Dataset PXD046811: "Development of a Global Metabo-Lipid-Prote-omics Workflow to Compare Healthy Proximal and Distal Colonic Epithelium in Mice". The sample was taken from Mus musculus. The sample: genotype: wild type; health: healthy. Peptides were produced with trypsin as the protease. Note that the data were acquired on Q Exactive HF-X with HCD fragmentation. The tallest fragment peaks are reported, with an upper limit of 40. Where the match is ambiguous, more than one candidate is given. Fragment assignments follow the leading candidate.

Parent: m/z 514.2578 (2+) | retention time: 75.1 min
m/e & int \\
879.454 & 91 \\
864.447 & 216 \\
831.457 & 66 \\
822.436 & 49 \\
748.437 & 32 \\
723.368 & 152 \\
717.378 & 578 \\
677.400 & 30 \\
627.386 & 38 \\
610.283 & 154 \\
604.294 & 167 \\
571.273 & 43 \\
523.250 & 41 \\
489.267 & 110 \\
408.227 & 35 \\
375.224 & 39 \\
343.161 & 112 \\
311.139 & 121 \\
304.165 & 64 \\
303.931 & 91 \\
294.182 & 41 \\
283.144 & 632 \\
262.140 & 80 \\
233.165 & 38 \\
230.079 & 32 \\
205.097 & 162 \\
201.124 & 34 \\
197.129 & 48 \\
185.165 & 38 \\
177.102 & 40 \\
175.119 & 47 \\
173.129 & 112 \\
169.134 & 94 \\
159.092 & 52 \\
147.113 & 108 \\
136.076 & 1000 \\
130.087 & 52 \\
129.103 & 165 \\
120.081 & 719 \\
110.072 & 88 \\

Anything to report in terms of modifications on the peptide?
No, there is none to report.

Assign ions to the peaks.
147.113 (y1); 262.140 (y2); 375.224 (y3); 489.267 (y4); 604.294 (y5); 717.378 (y6); 864.447 (y7); 311.139 (b2); 129.103 (y1-H2O); 130.087 (y1-NH3); 283.144 (a2); 230.079 (int DN); 343.161 (int LDN); 120.081 (imm F); 136.076 (imm Y)

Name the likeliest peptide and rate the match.
YFLDNLDK, probability 99%
Probably mixed in: FGVLSDNFK, charge 2, m/z 513.77; its peaks: 205.097 (b2); 294.182 (y2); 304.165 (b3); 408.227 (y3); 523.250 (y4); 610.283 (y5); 723.368 (y6); 822.436 (y7); 879.454 (y8)